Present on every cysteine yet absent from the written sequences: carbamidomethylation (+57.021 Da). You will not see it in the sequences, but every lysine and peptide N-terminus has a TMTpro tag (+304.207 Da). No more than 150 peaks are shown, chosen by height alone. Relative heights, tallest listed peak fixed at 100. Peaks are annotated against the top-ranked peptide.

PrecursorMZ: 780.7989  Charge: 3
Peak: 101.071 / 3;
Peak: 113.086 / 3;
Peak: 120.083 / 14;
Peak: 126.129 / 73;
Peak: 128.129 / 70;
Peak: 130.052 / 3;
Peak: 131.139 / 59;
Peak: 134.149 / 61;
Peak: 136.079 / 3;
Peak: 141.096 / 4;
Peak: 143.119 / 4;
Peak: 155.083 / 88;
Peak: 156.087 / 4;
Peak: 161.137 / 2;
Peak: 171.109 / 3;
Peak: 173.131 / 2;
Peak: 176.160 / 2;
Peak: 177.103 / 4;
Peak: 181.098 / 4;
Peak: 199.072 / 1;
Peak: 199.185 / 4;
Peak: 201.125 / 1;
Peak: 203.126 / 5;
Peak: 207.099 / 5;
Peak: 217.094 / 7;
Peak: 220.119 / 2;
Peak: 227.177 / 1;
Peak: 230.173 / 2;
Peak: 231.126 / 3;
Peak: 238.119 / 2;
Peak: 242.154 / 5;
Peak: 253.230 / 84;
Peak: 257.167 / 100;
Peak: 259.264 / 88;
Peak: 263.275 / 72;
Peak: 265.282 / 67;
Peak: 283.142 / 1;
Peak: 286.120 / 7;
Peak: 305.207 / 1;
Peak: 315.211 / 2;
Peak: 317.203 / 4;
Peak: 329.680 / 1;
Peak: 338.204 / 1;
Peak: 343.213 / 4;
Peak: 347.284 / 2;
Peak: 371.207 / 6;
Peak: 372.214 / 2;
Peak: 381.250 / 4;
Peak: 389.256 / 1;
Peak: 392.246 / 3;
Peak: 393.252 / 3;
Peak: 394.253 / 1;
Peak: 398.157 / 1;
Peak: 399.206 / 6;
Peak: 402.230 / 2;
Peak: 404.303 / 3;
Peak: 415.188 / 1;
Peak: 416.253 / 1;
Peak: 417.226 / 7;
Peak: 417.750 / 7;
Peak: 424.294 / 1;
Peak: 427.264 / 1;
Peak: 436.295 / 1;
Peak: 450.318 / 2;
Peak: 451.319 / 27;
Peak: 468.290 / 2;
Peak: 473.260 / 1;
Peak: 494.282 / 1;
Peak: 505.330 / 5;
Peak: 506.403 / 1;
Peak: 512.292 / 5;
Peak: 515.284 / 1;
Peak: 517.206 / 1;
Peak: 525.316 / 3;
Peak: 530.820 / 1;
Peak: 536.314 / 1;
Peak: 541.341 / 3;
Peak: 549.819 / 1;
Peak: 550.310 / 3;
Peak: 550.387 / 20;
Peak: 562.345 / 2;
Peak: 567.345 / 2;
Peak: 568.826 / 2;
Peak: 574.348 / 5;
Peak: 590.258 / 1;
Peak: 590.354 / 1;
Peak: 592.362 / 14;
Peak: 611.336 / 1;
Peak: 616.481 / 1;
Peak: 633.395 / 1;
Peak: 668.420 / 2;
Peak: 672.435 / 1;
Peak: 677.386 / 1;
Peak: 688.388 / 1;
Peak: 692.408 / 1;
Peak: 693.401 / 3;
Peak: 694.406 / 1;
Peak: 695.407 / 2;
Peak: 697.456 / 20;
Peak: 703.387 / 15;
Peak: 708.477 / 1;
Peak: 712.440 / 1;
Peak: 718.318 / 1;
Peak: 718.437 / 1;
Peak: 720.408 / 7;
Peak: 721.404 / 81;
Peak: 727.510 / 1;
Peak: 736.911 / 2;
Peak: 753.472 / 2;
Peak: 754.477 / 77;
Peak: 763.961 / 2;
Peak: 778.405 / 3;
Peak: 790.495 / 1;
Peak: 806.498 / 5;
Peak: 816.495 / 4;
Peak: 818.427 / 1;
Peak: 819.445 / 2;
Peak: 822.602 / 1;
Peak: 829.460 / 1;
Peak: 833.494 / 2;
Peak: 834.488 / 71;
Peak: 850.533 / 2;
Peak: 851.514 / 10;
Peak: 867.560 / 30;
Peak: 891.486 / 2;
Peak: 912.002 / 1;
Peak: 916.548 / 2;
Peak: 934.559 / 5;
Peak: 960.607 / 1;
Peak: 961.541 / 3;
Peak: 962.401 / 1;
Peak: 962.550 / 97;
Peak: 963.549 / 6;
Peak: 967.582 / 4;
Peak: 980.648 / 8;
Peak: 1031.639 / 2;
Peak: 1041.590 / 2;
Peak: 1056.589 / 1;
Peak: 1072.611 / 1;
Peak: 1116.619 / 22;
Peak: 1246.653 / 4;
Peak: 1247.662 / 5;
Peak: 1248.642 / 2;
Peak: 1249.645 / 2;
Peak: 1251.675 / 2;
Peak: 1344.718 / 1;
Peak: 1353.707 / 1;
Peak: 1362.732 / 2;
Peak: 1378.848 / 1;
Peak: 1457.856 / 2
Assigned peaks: 451.319 [y1 +K], 550.387 [y2 +V], 697.456 [y3 +F], 754.477 [y4 +G], 867.560 [y5 +I], 980.648 [y6 +L], 1378.848 [y10], 392.246 [b1 +S], 505.330 [b2 +L], 592.362 [b3 +S], 721.404 [b4 +E], 834.488 [b5 +I], 962.550 [b6 +Q], 1116.619 [b8 +PG], 1247.662 [b9 +M], 850.533 [y5-NH3], 574.348 [b3-H2O], 703.387 [b4-H2O], 1041.590 [b7-H2O], 806.498 [a5], 155.083 [int(PG)], 201.125 [int(LS)], 227.177 [int(LL)], 283.142 [int(QPG)], 286.120 [int(PGM)], 399.206 [int(PGML)], 512.292 [int(PGMLL)], 101.071 [imm. Q], 120.083 [imm. F], 126.129 [reporter], 128.129 [reporter], 131.139 [reporter], 134.149 [reporter], 156.087 [int(PG) M+1], 963.549 [b6 M+1]
Likeliest peptide: SLSEIQPGMLLIGFVK - 0.99
Modified residues: only the fixed ones
Molecular formula: C96[13C]14H184N20[15N]4O28S
Calculated monoisotopic mass: 2339.3784 Da
Error: -1.5 ppm
Intensity explained: 58%
Backbone bonds with an ion: 14 of 15
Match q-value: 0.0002
Observed mass: 2339.375 Da

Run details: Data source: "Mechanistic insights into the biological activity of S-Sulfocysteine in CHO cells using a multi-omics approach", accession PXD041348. The biological material was derived from Cricetulus griseus. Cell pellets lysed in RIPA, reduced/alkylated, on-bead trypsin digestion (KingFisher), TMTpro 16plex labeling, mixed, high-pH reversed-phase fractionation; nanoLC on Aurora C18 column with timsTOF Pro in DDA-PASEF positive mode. Sample conditions: run type: fraction series; strain: CHO-K1 GS; material: cells; extract: tryptic peptides, high pH reversed-phase fraction; fraction: fraction 4. For digestion, trypsin was used. Measured on timsTOF Pro.